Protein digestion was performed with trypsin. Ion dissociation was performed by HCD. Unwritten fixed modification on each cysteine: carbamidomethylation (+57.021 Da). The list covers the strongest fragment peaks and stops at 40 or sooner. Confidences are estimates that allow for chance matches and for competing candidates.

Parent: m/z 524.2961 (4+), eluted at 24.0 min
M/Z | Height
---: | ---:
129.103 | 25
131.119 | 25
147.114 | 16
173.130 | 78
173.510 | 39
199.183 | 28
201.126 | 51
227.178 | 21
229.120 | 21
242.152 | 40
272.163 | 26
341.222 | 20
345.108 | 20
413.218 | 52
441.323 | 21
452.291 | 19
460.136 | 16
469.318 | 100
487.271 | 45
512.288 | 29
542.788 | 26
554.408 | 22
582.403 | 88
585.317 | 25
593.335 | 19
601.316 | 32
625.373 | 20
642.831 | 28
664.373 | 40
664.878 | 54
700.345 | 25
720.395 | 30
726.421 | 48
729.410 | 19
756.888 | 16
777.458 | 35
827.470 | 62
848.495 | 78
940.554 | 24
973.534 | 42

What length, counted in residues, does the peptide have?
The peptide is 19 residues long.

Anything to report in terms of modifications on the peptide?
No, nothing to report.

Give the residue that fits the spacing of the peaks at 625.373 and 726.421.
Gap 101.048: threonine (T), residue mass 101.048.

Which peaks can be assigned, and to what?
147.114 y1 | 413.218 y3 | 512.288 y4 | 625.373 y5 | 726.421 y6 | 827.470 y7 | 940.554 y8 | 585.317 y11++ | 642.831 y12++ | 700.345 y13++ | 756.888 y14++ | 469.318 b4 | 582.403 b5 | 129.103 y1-H2O | 452.291 b4-NH3 | 441.323 a4 | 554.408 a5 | 341.222 int. LNL | 345.108 int. DDGG

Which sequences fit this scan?
KLNLILDDGGDLTTLVHEK, 0.99

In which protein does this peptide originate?
Adenosylhomocysteinase (SAH1, P39954), residues 127 to 145.

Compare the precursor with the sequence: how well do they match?
Calculated m/z 524.2915 implies an error of +8.8 ppm.